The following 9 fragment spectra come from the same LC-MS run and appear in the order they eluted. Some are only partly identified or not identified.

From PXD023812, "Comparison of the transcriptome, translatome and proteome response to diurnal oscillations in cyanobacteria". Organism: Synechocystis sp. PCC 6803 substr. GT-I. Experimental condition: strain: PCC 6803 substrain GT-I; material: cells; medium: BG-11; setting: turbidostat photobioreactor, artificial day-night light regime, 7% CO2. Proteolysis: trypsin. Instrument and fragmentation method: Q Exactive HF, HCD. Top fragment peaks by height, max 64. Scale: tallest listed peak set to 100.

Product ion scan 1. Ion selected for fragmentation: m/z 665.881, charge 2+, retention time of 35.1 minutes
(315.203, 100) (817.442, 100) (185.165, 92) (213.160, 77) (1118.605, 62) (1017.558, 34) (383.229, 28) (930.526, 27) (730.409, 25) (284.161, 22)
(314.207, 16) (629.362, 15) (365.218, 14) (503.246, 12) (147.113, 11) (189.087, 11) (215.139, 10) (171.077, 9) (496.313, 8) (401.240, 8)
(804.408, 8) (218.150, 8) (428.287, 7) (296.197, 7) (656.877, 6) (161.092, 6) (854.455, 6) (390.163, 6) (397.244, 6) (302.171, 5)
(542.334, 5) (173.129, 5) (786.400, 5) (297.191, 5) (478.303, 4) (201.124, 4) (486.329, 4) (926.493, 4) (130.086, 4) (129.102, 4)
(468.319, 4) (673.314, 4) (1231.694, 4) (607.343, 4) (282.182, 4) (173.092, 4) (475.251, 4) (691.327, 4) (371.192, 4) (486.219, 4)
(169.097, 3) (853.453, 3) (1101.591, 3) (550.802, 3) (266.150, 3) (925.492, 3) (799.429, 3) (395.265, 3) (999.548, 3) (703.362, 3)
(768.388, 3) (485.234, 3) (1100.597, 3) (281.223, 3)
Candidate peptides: unknown

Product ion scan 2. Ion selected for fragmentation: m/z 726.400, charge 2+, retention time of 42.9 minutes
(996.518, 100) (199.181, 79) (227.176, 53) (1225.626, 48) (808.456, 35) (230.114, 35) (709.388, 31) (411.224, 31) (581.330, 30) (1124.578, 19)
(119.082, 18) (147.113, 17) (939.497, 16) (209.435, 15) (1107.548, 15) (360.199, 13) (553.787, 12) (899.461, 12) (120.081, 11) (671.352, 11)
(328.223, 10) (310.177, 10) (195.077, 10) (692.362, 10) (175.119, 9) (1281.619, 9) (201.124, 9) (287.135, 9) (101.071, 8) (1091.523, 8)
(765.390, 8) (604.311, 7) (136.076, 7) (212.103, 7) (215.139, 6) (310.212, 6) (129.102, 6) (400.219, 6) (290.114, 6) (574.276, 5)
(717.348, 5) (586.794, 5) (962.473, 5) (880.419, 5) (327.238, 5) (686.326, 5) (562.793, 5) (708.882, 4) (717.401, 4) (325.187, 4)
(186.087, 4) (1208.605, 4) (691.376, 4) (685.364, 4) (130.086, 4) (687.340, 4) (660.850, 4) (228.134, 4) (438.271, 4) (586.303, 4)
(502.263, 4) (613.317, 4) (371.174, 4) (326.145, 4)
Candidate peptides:
#1 LLTQGMVQGITYK 0.99
Assignments: immonium Q = 101.071; y_1-H2O = 129.102; y_1-NH3 = 130.086; immonium Y = 136.076; y_1 = 147.113; QG internal = 186.087; a_2 = 199.181; TQ-H2O internal = 212.103; LT internal = 215.139; b_2 = 227.176; VQ internal = 228.134; TQ internal = 230.114; TQG internal = 287.135; y_2 = 310.177; b_3-H2O = 310.212; b_3 = 328.223; LTQG internal = 400.219; y_3 = 411.224; b_4-H2O = 438.271; y_10-H2O^2 = 553.787; y_10^2 = 562.793; y_5 = 581.330; y_11-H2O^2 = 604.311; y_11^2 = 613.317; y_12-H2O^2 = 660.850; y_6-H2O = 691.376; y_6-NH3 = 692.362; y_6 = 709.388; parent-H2O^2 = 717.401; y_7 = 808.456; y_8 = 939.497; y_9 = 996.518; y_10-NH3 = 1107.548; y_10 = 1124.578; y_11-NH3 = 1208.605; y_11 = 1225.626

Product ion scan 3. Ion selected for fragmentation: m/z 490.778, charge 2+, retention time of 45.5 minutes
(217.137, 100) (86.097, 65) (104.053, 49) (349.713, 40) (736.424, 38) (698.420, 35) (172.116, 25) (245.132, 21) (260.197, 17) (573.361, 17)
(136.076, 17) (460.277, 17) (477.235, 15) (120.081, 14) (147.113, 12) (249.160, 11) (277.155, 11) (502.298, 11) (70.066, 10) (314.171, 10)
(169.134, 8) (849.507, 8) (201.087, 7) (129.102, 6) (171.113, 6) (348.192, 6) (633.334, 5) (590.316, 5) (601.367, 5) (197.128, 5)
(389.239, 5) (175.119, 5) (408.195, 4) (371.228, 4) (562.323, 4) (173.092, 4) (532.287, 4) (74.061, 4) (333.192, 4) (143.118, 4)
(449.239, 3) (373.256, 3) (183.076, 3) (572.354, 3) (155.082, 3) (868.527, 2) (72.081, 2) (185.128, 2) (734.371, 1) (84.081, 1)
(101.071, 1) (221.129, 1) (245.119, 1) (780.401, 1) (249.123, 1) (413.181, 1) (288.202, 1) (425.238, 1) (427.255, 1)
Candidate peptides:
#1 MLYLAEIK 0.99
Assignments: immonium K-NH3 = 84.081; immonium L/I = 86.097; immonium M = 104.053; y_1-H2O = 129.102; immonium Y = 136.076; y_1 = 147.113; AE-CO internal = 173.092; AE-H2O internal = 183.076; LA internal = 185.128; AE internal = 201.087; a_2 = 217.137; b_2 = 245.132; LY-CO internal = 249.160; y_2 = 260.197; LY internal = 277.155; LAE internal = 314.171; YLA internal = 348.192; y_3-H2O = 371.228; y_3 = 389.239; b_3 = 408.195; LAEI internal = 427.255; y_4 = 460.277; YLAE internal = 477.235; y_5 = 573.361; y_6 = 736.424; y_7 = 849.507
Apparently also in the isolation window: LGLPVEVVR, 2+, precursor 491.31. Ions: b_2 = 171.113; y_1 = 175.119; y_3 = 373.256; y_4 = 502.298; y_5 = 601.367; y_6 = 698.420; y_8 = 868.527

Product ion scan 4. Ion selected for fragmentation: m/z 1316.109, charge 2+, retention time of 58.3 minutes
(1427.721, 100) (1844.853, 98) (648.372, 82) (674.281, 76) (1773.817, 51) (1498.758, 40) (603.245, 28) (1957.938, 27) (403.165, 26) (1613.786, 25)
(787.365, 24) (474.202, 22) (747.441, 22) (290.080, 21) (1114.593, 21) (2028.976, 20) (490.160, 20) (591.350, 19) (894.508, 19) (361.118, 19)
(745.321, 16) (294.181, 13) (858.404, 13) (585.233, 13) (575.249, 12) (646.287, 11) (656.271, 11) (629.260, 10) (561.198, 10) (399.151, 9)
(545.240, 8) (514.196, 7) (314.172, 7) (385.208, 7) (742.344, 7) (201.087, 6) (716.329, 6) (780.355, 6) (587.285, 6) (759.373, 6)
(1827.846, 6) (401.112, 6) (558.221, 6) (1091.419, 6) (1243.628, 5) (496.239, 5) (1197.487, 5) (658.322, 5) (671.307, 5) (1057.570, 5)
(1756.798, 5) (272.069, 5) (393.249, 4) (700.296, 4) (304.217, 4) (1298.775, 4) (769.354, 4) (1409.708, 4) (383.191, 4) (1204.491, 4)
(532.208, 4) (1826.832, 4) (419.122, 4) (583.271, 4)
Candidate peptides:
#1 AEC[+57.0215]ELAIAC[+57.0215]DAPSEGYFVGPTVFK 0.99
Assignments: b_2 = 201.087; EC[+57.0215]-H2O internal = 272.069; EC[+57.0215] internal = 290.080; y_2 = 294.181; ELA internal = 314.172; b_3 = 361.118; y_3 = 393.249; EC[+57.0215]E-H2O internal = 401.112; C[+57.0215]EL internal = 403.165; EC[+57.0215]E internal = 419.122; C[+57.0215]ELA internal = 474.202; b_4 = 490.160; EC[+57.0215]EL internal = 532.208; a_5 = 575.249; b_5-H2O = 585.233; y_5 = 591.350; b_5 = 603.245; a_6 = 646.287; y_6 = 648.372; b_6-H2O = 656.271; b_6 = 674.281; y_7 = 747.441; a_7 = 759.373; b_7-H2O = 769.354; b_7 = 787.365; b_8 = 858.404; y_8 = 894.508; y_9 = 1057.570; y_10 = 1114.593; b_11 = 1204.491; y_11 = 1243.628; y_13-H2O = 1409.708; y_13 = 1427.721; y_14 = 1498.758; y_15 = 1613.786; y_16-NH3 = 1756.798; y_16 = 1773.817; y_17-H2O = 1826.832; y_17-H2O isotope = 1827.846; y_17 = 1844.853; y_18 = 1957.938; y_19 = 2028.976

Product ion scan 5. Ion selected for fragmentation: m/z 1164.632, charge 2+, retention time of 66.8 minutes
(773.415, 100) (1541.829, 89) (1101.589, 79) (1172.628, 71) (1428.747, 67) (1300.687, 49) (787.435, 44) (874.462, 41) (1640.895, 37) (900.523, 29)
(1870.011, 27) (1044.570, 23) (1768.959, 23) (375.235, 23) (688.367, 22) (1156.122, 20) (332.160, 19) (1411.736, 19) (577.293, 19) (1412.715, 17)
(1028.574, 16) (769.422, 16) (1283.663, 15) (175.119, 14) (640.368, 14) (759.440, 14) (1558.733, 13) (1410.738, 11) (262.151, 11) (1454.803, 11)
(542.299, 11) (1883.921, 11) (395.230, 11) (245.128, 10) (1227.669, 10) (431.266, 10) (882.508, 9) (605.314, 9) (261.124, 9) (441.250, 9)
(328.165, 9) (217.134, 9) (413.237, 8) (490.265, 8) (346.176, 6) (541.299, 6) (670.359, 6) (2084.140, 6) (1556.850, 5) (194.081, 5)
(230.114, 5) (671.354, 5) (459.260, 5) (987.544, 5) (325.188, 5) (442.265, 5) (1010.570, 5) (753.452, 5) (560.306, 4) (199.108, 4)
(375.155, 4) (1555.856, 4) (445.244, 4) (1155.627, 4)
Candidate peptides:
#1 FPTLTQVIQQAGGLTPVSDISR 0.99
Assignments: y_1 = 175.119; PT internal = 199.108; a_2 = 217.134; TQ internal = 230.114; b_2 = 245.128; y_2 = 262.151; b_3-H2O = 328.165; b_3 = 346.176; y_3 = 375.235; PTLT internal = 413.237; a_4 = 431.266; b_4-H2O = 441.250; LTQV internal = 442.265; b_4 = 459.260; y_4 = 490.265; PTLTQ internal = 541.299; b_5-H2O = 542.299; b_5 = 560.306; y_5 = 577.293; PTLTQV internal = 640.368; b_6-H2O = 670.359; b_6 = 688.367; a_7 = 759.440; b_7-H2O = 769.422; y_7 = 773.415; b_7 = 787.435; y_8 = 874.462; b_8-H2O = 882.508; b_8 = 900.523; y_9 = 987.544; b_9-H2O = 1010.570; b_9 = 1028.574; y_10 = 1044.570; y_11 = 1101.589; parent-H2O^2 = 1155.627; parent-NH3^2 = 1156.122; y_12 = 1172.628; b_11 = 1227.669; y_13-NH3 = 1283.663; y_13 = 1300.687; y_14-H2O = 1410.738; y_14-H2O isotope = 1411.736; y_14 = 1428.747; b_14 = 1454.803; y_15 = 1541.829; b_15 = 1555.856; b_15 isotope = 1556.850; y_16 = 1640.895; y_17 = 1768.959; y_18 = 1870.011; y_20 = 2084.140

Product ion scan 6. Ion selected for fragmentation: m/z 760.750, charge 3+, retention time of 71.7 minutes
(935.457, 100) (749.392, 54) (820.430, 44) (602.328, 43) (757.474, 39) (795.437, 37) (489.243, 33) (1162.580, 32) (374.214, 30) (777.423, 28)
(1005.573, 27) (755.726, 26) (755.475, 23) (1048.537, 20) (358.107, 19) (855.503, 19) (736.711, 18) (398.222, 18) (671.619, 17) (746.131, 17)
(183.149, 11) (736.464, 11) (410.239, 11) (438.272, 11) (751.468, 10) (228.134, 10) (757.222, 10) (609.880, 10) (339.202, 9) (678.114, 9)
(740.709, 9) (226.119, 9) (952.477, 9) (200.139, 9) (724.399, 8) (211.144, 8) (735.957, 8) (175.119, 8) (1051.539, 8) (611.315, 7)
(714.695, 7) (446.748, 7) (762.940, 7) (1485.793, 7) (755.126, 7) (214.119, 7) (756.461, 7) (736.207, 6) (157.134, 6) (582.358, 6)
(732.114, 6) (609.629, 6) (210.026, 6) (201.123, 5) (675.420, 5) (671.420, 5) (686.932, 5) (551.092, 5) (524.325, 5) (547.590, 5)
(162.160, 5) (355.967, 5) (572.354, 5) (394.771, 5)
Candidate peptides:
#1 LAGGSPQLAPLLNLDAFIDQAR 0.99
Assignments: a_2 = 157.134; y_1 = 175.119; PL-CO internal = 183.149; LN-CO internal = 200.139; PL internal = 211.144; PQ internal = 226.119; LN internal = 228.134; PQL internal = 339.202; y_3 = 374.214; PQLA internal = 410.239; PLLN internal = 438.272; y_4 = 489.243; y_5 = 602.328; b_7 = 611.315; b_8 = 724.399; y_6 = 749.392; b_9-H2O = 777.423; b_9 = 795.437; y_7 = 820.430; y_8 = 935.457; b_11 = 1005.573; y_9 = 1048.537; y_10 = 1162.580; y_13 = 1485.793

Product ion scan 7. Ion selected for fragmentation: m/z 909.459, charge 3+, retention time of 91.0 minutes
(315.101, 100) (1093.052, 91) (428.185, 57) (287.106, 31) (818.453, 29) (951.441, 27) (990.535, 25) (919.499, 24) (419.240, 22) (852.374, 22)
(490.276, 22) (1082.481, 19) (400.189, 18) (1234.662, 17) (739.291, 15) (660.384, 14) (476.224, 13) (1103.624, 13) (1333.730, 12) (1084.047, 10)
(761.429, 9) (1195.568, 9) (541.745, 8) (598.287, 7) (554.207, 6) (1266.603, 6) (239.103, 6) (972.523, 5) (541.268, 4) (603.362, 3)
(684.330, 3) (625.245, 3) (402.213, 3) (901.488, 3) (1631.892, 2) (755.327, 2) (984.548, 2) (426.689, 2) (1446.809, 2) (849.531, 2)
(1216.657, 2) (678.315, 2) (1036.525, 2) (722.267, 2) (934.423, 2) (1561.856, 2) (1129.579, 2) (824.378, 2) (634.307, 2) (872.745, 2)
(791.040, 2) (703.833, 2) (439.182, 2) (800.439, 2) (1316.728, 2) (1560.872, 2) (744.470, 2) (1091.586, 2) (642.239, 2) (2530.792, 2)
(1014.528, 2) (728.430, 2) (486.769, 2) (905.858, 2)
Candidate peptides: not identified

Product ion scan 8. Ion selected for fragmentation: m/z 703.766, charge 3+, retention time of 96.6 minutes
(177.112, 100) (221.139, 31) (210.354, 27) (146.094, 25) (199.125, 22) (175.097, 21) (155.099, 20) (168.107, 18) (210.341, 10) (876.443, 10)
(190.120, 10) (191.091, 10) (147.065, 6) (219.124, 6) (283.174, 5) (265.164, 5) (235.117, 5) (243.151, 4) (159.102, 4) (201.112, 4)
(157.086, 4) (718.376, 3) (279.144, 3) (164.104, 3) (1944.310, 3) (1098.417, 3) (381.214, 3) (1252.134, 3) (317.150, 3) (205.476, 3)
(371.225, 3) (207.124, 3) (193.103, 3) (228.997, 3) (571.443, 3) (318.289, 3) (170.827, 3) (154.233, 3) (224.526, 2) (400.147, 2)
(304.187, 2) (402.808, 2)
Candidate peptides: no peptide assigned

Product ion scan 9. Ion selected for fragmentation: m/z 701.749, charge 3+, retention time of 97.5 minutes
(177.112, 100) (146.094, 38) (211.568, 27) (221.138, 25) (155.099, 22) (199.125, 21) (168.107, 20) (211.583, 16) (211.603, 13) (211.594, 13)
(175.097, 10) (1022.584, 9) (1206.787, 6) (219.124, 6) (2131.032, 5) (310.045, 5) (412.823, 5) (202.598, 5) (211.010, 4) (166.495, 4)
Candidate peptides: none found